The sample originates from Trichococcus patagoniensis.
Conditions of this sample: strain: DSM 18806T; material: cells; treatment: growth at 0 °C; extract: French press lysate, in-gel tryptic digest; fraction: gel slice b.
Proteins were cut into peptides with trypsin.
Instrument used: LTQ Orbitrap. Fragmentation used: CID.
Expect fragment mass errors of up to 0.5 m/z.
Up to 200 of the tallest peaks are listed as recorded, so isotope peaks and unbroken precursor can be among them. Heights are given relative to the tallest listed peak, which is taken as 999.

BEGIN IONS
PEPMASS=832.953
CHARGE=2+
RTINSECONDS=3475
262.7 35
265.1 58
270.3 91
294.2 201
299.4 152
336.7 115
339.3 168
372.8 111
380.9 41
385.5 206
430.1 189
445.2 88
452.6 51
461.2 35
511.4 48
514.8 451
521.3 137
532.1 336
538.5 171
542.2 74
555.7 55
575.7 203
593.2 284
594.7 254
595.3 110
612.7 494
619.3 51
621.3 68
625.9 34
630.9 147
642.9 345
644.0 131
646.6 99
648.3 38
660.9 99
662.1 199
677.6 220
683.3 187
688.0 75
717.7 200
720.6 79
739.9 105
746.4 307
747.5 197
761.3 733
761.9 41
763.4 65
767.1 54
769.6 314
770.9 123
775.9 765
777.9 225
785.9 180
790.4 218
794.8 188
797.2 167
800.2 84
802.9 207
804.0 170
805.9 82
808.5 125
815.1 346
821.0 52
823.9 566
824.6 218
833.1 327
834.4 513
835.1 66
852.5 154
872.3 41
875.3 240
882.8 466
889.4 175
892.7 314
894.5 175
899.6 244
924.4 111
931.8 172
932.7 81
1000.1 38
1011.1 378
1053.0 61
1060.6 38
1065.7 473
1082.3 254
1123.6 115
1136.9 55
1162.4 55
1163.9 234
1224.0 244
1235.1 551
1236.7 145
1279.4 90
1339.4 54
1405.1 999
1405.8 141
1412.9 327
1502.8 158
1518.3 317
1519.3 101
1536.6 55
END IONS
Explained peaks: 775.9 -> b7 | 761.3 -> y7 | 823.9 -> parent-H2O++ | 1235.1 -> b11 | 1518.3 -> b14 | 430.1 -> y4 | 889.4 -> y8 | 372.8 -> y3 | 1519.3 -> b14 13C | 445.2 -> y8++ | 720.6 -> y13++ | 1536.6 -> y14-NH3 | 380.9 -> y7++ | 872.3 -> y8-NH3
Peptide call: (pyro)-QLSETAYQFIAGLIK
Certainty: confident
Alternatives: none
Modifications: cyclisation to pyroglutamate on the N-terminus
Molecular formula: C78H121N17O23
Theoretical neutral mass: 1663.8821 Da
Explained intensity: 19%
Backbone bonds with an ion: 6 of 14
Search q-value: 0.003
Observed mass: 1663.891 Da